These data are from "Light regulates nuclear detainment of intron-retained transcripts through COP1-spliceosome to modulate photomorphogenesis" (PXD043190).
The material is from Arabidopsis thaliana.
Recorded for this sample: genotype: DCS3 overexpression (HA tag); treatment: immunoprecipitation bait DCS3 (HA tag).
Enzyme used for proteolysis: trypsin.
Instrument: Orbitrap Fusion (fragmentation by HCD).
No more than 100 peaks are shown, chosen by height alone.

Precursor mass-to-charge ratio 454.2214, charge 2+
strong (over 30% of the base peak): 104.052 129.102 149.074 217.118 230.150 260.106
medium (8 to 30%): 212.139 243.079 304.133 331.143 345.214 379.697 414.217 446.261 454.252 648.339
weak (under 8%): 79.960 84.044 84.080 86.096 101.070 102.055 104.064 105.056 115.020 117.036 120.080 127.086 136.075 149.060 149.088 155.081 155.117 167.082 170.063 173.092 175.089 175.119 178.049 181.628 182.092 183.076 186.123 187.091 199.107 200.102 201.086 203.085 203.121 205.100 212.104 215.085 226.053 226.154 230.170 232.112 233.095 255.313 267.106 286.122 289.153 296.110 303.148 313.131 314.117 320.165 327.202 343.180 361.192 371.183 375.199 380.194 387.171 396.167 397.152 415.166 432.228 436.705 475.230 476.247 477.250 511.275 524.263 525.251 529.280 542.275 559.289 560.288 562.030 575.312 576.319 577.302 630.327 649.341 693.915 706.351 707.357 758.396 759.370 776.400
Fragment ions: 217.118 = y2 | 345.214 = y3 | 446.261 = y4 | 577.302 = y5 | 289.153 = y5^2+ | 648.339 = y6 | 776.400 = y7 | 260.106 = b2 | 331.143 = b3 | 102.055 = y1-18 | 199.107 = y2-18 | 327.202 = y3-18 | 559.289 = y5-18 | 630.327 = y6-18 | 759.370 = y7-17 | 379.697 = y7-18^2+ | 243.079 = b2-17 | 313.131 = b3-18 | 314.117 = b3-17 | 232.112 = a2 | 303.148 = a3 | 175.089 = int(AM-28) | 200.102 = int(QA) | 203.085 = int(AM) | 205.100 = int(MT-28) | 212.139 = int(TK-18) | 215.085 = int(MT-18) | 226.154 = int(KP) | 230.150 = int(TK) | 233.095 = int(MT) | 286.122 = int(AMT-18) | 304.133 = int(AMT) | 343.180 = int(MTK-18) | 361.192 = int(MTK) | 432.228 = int(AMTK) | 84.044 = imm(Q-17) | 84.080 = imm(K-17) | 101.070 = imm(Q) | 104.052 = imm(M) | 105.056 = imm(M) 13C | 649.341 = y6 13C
Sequence: MQAMTKPT
Certainty: 99%
Formula: C37H66N10O12S2 | Calculated mass: 906.4303 Da | Precursor error: -2.3 ppm | Explained intensity: 64% | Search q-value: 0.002 | Specificity: one end was not made by the enzyme | Order taken from the database: P7-T8